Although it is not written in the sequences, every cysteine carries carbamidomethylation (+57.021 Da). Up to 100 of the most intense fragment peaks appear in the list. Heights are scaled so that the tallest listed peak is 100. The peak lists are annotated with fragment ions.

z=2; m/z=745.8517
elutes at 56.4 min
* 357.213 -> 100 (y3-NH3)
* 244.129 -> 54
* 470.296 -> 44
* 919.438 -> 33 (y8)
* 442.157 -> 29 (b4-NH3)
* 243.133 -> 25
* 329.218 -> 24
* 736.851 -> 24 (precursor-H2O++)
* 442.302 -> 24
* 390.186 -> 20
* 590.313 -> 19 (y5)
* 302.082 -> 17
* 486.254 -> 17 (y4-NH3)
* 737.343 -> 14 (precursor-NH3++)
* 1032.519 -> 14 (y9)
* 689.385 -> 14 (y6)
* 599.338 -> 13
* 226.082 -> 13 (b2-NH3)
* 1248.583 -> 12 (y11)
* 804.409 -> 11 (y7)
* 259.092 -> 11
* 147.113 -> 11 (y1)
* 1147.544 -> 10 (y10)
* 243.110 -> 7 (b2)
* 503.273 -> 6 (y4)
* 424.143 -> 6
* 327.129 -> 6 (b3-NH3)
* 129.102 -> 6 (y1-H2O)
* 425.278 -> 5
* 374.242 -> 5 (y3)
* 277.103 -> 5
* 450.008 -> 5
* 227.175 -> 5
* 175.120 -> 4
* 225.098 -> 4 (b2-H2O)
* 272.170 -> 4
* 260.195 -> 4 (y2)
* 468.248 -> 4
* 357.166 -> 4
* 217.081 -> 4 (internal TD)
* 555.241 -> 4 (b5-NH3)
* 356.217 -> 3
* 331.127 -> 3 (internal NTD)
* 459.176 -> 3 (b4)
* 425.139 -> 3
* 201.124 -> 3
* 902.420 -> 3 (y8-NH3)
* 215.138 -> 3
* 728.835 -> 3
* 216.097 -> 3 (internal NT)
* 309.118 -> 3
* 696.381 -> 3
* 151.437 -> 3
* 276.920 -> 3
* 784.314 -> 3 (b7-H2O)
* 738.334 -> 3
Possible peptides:
- QNTDIDDVSENLK (confidence 99%)
Mods: none
Calculated monoisotopic mass: 1489.6896 Da
Intensity explained: 56%
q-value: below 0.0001

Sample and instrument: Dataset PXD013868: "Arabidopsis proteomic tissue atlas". Organism: Arabidopsis thaliana. The peptides come from proteins digested with trypsin. Mass spectrometer: Q Exactive HF. Fragmentation method: HCD.